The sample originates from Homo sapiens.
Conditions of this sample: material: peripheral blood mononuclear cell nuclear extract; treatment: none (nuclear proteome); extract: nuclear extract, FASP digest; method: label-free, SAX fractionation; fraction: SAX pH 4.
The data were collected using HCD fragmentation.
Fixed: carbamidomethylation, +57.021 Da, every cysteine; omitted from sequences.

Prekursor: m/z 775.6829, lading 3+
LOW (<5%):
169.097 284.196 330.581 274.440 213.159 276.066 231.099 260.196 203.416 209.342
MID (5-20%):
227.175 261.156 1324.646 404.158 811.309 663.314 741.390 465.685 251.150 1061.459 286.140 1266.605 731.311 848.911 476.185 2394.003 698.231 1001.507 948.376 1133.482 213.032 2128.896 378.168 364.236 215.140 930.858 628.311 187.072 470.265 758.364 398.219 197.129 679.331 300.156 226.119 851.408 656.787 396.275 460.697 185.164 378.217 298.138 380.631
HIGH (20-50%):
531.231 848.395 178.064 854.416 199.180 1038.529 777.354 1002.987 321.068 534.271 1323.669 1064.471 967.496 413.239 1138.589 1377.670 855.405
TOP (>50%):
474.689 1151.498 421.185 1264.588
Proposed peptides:
1. CCTEFIHLISSEANEICNK (confidence 0.99)
Molecular formula: C96H153N27O34S3
Precursor mass error: +1.4 ppm
Explained intensity: 60%
Protein: Protein Dr1 (DR1, Q01658)
Organism: Homo sapiens
Measured neutral mass: 2324.027 Da
Annotation:
  199.18 int LI-CO
  227.18 int LI
  231.10 int TE
  251.15 int IH
  261.16 y2
  321.07 b2
  364.24 int IHL
  378.17 int TEF
  398.22 int FIH
  404.16 y3-NH3
  421.19 y3
  465.69 b7-H2O++
  474.69 b7++
  531.23 b8++
  534.27 y4
  663.31 y5
  698.23 b5
  777.35 y6
  811.31 b6
  848.40 y7
  948.38 b7
  1002.99 y17++
  1061.46 b8
  1064.47 y9
  1133.48 y10-H2O
  1151.50 y10
  1264.59 y11
  1377.67 y12